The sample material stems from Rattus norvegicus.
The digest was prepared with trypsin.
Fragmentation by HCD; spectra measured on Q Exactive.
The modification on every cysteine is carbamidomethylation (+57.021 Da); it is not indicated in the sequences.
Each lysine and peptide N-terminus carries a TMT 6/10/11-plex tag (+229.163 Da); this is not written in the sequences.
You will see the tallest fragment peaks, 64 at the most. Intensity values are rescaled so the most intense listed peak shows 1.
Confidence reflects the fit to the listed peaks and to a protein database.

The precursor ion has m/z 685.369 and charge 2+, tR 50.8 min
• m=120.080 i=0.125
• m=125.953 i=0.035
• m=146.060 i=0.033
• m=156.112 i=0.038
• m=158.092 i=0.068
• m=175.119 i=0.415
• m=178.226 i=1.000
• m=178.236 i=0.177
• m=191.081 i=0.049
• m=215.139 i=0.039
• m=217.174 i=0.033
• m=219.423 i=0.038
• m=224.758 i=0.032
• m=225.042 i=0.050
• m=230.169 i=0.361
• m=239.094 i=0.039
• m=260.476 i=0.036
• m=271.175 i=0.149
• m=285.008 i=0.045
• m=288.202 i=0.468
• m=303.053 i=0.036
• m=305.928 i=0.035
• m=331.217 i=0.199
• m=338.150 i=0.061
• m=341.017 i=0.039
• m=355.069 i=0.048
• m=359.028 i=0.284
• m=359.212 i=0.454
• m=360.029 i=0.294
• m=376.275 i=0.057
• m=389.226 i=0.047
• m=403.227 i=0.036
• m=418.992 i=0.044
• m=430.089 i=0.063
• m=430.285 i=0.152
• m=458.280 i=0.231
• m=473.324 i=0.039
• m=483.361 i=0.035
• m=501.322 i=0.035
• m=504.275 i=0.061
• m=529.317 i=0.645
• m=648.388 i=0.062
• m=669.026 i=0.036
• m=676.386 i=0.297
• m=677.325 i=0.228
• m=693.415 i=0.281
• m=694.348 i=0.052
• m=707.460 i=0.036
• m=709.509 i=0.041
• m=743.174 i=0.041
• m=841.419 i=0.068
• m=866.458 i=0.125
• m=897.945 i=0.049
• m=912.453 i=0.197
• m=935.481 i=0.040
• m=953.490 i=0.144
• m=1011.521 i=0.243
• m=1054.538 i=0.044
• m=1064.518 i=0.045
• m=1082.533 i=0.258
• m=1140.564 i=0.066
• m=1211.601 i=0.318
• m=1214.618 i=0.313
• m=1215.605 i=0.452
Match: EVAFW(+3.99)SELR
Posterior probability: 0.90
PTMs: oxidation to kynurenine on W5
Calculated monoisotopic mass: 1368.7241 Da
Bonds covered: 8 of 8
From protein: Carboxylesterase 1D (Ces1d, P16303)
Location: 541-549
Organism: Rattus norvegicus
Peak labels: y(1) (175.12), y(2) (288.20), y(4) (504.28), y(5) (694.35), y(6) (841.42), y(7) (912.45), y(8) (1011.52), b(1) (359.21), b(2) (458.28), b(3) (529.32), b(4) (676.39), b(5) (866.46), b(6) (953.49), b(7) (1082.53), y(1)-NH3 (158.09), y(2)-NH3 (271.18), y(5)-NH3 (677.33), b(6)-H2O (935.48), b(7)-H2O (1064.52), a(1) (331.22), a(2) (430.29), a(3) (501.32), a(4) (648.39), a(7) (1054.54), internal-FW(+3.99) (338.15), F immonium (120.08), cleaved tag (230.17)